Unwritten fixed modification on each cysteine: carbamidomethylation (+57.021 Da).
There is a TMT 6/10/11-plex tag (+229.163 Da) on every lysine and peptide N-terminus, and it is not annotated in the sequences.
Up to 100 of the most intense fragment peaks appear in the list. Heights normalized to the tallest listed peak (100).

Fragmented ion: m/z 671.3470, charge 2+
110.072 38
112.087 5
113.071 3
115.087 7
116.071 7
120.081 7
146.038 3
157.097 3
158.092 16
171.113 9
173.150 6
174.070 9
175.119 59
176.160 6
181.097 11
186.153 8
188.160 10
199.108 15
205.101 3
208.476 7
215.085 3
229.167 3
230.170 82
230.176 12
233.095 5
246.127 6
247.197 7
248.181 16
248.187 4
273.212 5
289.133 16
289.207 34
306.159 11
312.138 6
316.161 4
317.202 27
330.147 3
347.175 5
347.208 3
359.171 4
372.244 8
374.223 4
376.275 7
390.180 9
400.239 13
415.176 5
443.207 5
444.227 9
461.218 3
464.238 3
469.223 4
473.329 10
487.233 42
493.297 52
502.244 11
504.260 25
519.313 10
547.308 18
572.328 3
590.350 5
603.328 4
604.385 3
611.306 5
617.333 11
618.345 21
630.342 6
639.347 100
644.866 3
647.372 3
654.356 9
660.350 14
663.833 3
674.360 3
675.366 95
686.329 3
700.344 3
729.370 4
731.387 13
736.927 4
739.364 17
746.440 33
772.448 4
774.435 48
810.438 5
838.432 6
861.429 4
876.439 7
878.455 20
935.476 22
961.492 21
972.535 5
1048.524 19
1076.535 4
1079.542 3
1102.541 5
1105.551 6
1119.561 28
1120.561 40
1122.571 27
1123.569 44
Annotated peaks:
- 639.347: parent-CH4SO^2
- 675.366: b(5)-CH4SO
- 230.170: intact tag
- 175.119: y(1)
- 774.435: b(6)-CH4SO
- 487.233: y(4)-NH3
- 289.207: a(1)
- 317.202: b(1)
- 504.260: y(4)
- 618.345: b(4)-CH4SO
- 961.492: y(9)-CH4SO
- 878.455: y(8)
- 547.308: b(3)-CH4SO
- 739.364: b(5)
- 158.092: y(1)-NH3
- 289.133: y(2)-NH3
- 660.350: y(6)
- 731.387: y(7)
- 400.239: b(2)-CH4SO
- 306.159: y(2)
- 390.180: y(3)-NH3
- 120.081: Imm-F
- 838.432: b(6)
- 312.138: internal-PTM-H2O
- 972.535: b(8)-CH4SO
- 112.087: Imm-R-NH3
- 611.306: b(3)
- 810.438: a(6)
- 603.328: y(5)
- 861.429: y(8)-NH3
- 464.238: b(2)
- 330.147: internal-PTM
Rank 1: SM[+15.9949]FAGVPTMR
Match confidence: secure
Modifications: oxidation on M2
Chemical formula: C55[13C]4H97N14[15N]O16S2
Monoisotopic mass: 1340.6784 Da
Explained intensity: 54%
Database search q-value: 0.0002
From protein: Surfeit locus protein 4 (SURF4, O15260)
Protein positions: 140-149
Observed mass: 1340.679 Da

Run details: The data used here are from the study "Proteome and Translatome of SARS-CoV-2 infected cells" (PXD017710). Sample organism: Homo sapiens. Sample conditions: run type: fraction series; material: cells; fraction: 8. The digest was prepared with trypsin. These are HCD spectra acquired on Q Exactive HF.